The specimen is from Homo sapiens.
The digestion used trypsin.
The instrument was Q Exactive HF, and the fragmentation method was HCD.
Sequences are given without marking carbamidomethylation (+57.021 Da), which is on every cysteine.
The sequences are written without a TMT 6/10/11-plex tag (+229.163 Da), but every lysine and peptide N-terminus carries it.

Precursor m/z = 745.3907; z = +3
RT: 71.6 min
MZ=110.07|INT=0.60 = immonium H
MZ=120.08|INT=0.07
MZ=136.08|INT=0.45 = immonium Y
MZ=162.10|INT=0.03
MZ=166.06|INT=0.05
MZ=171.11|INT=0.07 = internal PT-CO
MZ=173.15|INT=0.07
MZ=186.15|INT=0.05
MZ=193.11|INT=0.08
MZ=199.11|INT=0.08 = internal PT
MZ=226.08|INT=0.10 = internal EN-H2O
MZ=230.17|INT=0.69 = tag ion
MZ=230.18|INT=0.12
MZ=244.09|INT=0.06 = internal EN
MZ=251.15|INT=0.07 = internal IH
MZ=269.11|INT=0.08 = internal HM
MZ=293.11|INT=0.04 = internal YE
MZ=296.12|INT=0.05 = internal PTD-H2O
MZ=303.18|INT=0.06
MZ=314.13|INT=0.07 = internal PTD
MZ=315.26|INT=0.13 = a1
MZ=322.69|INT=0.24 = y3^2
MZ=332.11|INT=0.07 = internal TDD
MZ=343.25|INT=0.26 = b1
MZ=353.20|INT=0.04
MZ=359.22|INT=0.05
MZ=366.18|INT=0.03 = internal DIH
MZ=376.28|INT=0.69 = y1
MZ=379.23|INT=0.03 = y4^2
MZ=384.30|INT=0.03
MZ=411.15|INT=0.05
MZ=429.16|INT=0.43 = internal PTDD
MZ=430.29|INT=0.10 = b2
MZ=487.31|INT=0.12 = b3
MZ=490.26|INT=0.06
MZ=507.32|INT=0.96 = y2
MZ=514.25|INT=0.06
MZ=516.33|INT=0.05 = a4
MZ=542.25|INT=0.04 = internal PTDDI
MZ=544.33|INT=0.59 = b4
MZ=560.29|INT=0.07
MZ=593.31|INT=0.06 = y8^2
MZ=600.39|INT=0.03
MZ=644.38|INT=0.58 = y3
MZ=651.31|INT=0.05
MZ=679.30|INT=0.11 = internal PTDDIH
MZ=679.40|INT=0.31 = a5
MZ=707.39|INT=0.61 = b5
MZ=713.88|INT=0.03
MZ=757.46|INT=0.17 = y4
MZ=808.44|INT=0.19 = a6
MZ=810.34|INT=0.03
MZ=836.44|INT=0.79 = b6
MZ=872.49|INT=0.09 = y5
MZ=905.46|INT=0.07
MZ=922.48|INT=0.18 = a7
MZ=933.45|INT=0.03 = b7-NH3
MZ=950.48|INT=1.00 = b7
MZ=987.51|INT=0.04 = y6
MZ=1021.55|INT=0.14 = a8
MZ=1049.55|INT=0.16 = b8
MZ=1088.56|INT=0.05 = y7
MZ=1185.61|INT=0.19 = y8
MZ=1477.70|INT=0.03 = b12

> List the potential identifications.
{"ISGGYENVPTDDIHMK": "99%"}

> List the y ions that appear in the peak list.
y1, y2, y3, y4, y5, y6, y7 and y8.

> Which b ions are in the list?
b1, b2, b3, b4, b5, b6, b7, b8 and b12.

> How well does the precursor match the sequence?
The theoretical m/z is 745.3891, which gives an error of +2.1 ppm.

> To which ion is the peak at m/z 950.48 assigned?
m/z 950.48 corresponds to b7, i.e. the first 7 residues (ISGGYEN), charge 1+.